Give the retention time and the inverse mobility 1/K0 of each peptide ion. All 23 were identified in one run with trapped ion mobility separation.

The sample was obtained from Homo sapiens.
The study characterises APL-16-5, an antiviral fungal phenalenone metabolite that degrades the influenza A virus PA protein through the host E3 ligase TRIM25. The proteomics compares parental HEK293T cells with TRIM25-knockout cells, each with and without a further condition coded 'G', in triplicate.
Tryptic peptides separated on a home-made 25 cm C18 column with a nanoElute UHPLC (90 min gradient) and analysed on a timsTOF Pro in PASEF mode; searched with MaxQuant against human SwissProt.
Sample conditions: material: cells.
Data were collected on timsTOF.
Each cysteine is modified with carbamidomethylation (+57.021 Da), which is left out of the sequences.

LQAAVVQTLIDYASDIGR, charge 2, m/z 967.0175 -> 1/K0 1.172, RT 88.7 min
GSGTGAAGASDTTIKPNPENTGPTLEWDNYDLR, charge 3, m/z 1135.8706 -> 1/K0 1.094, RT 55.4 min
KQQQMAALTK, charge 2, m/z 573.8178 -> 1/K0 0.935, RT 9.0 min
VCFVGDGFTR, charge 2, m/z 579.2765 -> 1/K0 0.905, RT 42.4 min
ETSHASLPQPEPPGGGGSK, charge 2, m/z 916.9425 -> 1/K0 1.094, RT 18.9 min
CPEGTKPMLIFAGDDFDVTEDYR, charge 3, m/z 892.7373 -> 1/K0 1.007, RT 70.9 min
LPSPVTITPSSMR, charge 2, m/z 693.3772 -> 1/K0 0.988, RT 48.6 min
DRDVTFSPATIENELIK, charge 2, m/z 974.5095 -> 1/K0 1.166, RT 70.0 min
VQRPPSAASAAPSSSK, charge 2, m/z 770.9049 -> 1/K0 1.037, RT 7.7 min
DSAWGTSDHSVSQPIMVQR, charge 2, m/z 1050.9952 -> 1/K0 1.182, RT 39.2 min
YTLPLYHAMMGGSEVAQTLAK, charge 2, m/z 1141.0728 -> 1/K0 1.299, RT 70.4 min
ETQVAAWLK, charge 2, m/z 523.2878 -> 1/K0 0.856, RT 43.9 min
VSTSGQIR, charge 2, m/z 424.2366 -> 1/K0 0.784, RT 27.1 min
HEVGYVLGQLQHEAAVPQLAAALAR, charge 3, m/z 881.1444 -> 1/K0 1.017, RT 73.1 min
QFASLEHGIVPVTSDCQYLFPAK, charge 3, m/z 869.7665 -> 1/K0 0.978, RT 68.9 min
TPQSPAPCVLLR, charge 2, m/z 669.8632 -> 1/K0 0.970, RT 42.4 min
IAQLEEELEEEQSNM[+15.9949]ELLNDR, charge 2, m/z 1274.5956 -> 1/K0 1.292, RT 59.5 min
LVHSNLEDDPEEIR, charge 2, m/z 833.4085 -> 1/K0 1.087, RT 25.5 min
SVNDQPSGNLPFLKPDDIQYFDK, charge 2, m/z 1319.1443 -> 1/K0 1.321, RT 72.0 min
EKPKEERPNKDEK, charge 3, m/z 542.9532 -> 1/K0 0.788, RT 0.6 min
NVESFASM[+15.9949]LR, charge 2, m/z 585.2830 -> 1/K0 0.904, RT 40.0 min
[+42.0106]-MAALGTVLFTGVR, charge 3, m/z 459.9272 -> 1/K0 0.769, RT 50.2 min
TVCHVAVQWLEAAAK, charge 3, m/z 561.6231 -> 1/K0 0.827, RT 57.3 min